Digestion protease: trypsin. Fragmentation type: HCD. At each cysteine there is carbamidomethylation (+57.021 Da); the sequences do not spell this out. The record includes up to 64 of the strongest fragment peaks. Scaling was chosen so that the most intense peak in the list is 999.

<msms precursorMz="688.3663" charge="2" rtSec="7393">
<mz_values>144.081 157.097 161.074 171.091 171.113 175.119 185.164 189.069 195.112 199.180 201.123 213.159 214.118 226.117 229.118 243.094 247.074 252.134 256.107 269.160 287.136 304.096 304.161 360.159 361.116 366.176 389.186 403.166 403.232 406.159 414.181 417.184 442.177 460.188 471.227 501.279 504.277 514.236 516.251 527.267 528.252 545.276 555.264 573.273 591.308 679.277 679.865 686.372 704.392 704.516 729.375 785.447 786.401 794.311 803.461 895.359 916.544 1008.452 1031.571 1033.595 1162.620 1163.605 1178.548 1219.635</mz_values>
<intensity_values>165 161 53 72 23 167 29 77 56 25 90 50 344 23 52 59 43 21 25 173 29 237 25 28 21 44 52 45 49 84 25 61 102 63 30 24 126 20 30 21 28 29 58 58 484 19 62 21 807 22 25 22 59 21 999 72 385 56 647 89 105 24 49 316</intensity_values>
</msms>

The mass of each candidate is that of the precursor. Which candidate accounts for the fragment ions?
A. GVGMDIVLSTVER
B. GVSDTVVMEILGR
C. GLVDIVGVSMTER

A, GVGMDIVLSTVER. Matched b and y ions per candidate: 15 for A, 4 for B and 3 for C.

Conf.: 99%
Labelled peaks:
y1	175.119
y2	304.161
y3	403.232
y4	504.277
y5	591.308
y6	704.392
y7	803.461
y8	916.544
y9	1031.571
y10	1162.620
y11	1219.635
b2	157.097
b3	214.118
b5	460.188
b6	573.273
y2-NH3	287.136
y7-H2O	785.447
b5-H2O	442.177
b6-H2O	555.264
a6	545.276
int GM-CO	161.074
int IV-CO	185.164
int GM	189.069
int LS	201.123
int IV	213.159
int DI	229.118
int MD	247.074
int GMD	304.096
int MDI	360.159
int VGMD	403.166